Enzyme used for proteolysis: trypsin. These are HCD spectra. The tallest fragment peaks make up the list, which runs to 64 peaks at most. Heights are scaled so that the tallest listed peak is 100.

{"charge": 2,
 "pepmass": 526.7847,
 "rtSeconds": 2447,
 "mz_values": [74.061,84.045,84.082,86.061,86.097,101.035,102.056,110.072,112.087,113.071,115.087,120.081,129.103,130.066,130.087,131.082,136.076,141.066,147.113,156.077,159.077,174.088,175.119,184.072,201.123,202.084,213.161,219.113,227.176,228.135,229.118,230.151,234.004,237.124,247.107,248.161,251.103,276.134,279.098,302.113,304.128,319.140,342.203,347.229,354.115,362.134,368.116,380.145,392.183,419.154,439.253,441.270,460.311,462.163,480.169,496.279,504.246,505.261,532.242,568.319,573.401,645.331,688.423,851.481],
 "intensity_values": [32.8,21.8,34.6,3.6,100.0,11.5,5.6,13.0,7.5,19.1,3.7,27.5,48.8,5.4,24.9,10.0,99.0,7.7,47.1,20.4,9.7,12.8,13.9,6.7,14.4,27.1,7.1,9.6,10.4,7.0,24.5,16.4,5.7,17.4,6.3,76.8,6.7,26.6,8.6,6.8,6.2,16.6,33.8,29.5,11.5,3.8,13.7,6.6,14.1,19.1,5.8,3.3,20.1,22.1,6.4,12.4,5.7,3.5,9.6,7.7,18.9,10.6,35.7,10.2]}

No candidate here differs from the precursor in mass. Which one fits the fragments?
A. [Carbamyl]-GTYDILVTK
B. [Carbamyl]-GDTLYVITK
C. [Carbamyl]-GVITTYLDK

A = [Carbamyl]-GTYDILVTK. b and y ion matches: 10 for A, 4 for B and 2 for C.

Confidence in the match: 99%
Peaks accounted for:
m/z 74.061: imm(T)
m/z 84.082: imm(K-NH3)
m/z 86.097: imm(L/I)
m/z 101.035: b1
m/z 129.103: y1-H2O
m/z 130.087: y1-NH3
m/z 136.076: imm(Y)
m/z 147.113: y1
m/z 174.088: a2
m/z 184.072: b2-H2O
m/z 201.123: int. VT
m/z 202.084: b2
m/z 213.161: int. LV
m/z 227.176: int. IL
m/z 229.118: int. DI
m/z 230.151: y2-H2O
m/z 248.161: y2
m/z 251.103: int. YD-CO
m/z 279.098: int. YD
m/z 342.203: int. DIL
m/z 347.229: y3
m/z 362.134: int. TYD-H2O
m/z 380.145: int. TYD
m/z 392.183: int. YDI
m/z 441.270: int. DILV
m/z 460.311: y4
m/z 462.163: b4-H2O
m/z 480.169: b4
m/z 573.401: y5
m/z 688.423: y6
m/z 851.481: y7